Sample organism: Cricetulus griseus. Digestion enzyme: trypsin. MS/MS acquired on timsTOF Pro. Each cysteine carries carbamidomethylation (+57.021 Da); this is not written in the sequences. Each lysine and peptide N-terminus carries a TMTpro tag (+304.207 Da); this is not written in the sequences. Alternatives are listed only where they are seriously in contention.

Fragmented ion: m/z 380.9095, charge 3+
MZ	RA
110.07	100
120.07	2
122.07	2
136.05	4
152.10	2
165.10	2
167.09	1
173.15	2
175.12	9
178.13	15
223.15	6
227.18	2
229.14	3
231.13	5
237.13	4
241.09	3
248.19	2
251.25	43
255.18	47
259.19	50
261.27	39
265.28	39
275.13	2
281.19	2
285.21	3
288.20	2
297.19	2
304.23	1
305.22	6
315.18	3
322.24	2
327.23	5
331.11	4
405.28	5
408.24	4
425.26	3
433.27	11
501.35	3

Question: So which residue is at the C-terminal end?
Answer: The residue is arginine (R).

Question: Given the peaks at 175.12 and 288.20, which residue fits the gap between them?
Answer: Delta = 113.08; match: leucine or isoleucine (L/I) (residue mass 113.08).

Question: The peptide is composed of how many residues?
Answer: It contains 7 residues.

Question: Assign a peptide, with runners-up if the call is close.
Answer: QLAVHLR, probability 0.90

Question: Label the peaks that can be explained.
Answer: 175.12 = y1, 288.20 = y2, 425.26 = y3, 433.27 = b1, 408.24 = y3-NH3, 405.28 = a1, 110.07 = imm H, 305.22 = whole tag

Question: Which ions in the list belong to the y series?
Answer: y1, y2 and y3.

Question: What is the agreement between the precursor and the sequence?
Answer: The m/z calculates to 380.9106, so the error is -2.9 ppm.

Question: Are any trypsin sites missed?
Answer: None.